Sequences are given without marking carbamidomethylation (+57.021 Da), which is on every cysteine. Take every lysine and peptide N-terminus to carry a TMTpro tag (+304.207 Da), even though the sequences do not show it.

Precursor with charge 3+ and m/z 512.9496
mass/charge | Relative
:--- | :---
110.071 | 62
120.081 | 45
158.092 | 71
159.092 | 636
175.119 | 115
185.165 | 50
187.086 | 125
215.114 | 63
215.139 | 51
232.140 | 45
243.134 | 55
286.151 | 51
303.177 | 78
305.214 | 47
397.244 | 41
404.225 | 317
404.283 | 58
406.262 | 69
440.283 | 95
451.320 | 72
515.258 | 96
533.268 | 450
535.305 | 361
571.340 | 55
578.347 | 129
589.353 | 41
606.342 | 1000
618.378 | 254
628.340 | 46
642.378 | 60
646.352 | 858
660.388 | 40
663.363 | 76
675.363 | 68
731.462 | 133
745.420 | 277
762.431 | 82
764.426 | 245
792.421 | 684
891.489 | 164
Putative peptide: TEAWVLETAGR
Confidence in the match: 99%
PTMs: only the fixed ones
Monoisotopic mass: 1535.8268 Da
Cleavages seen: 10 of 10
Stretches of unproven order: none
Labelled peaks:
606.342	b3
646.352	y6
792.421	b4
159.092	immonium W
533.268	y5
535.305	b2
404.225	y4
745.420	y7
764.426	a4
891.489	b5
578.347	a3
175.119	y1
515.258	y5-H2O
303.177	y3
158.092	y1-NH3
406.262	b1
215.114	y2-NH3
243.134	int. LE
215.139	int. LE-CO
286.151	y3-NH3
305.214	cleaved tag
628.340	y6-H2O
232.140	y2

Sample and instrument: Sample organism: Rattus norvegicus. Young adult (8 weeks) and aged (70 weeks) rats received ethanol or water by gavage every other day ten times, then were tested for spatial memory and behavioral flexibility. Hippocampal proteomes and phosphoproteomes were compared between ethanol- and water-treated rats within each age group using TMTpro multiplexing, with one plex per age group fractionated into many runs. The sample: material: hippocampus; time: young adult (8 weeks old at start); tmt mix: ethanol gavage and water gavage rats; fraction: 22. Proteins were proteolysed with trypsin. Source instrument: Q Exactive HF.